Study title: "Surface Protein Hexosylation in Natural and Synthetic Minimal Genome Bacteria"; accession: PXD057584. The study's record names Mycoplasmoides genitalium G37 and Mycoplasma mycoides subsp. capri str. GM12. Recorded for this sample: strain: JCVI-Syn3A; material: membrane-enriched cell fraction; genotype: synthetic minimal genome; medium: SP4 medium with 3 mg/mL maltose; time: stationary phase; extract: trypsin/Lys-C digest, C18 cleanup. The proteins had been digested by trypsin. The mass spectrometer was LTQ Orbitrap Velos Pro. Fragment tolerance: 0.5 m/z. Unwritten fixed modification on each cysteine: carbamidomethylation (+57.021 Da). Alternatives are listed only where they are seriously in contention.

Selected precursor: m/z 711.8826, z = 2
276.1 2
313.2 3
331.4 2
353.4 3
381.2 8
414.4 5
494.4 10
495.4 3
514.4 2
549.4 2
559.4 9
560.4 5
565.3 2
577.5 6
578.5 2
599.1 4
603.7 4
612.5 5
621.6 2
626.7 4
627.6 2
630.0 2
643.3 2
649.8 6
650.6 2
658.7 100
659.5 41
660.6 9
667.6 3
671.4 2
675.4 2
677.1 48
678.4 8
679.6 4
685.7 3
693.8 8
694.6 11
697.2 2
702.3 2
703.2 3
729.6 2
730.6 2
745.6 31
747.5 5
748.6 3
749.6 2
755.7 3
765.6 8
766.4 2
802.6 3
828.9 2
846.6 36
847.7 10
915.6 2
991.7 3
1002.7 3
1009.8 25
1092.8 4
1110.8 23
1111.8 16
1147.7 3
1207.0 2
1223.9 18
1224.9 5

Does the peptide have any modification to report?
No, none to report.

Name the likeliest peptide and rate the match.
AQITYTSPATITR
ID confidence: 0.99

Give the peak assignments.
b3 313.2; b4 414.4; b5-H2O 559.4; b5 577.5; b5 iso1 578.5; y11(2+) 612.5; y6 658.7; y6 iso1 659.5; b6 678.4; b6 iso1 679.6; prec-H2O(2+) 703.2; y7 745.6; b7-H2O 747.5; b7 765.6; b7 iso1 766.4; y8 846.6; y8 iso1 847.7; b9-H2O 915.6; y9-H2O 991.7; y9 1009.8; y10-H2O 1092.8; y10 1110.8; y10 iso1 1111.8; b11 1147.7; y11 1223.9; y11 iso1 1224.9

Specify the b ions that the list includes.
b3, b4, b5, b6, b7 and b11.

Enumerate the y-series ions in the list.
y6, y7, y8, y9, y10 and y11.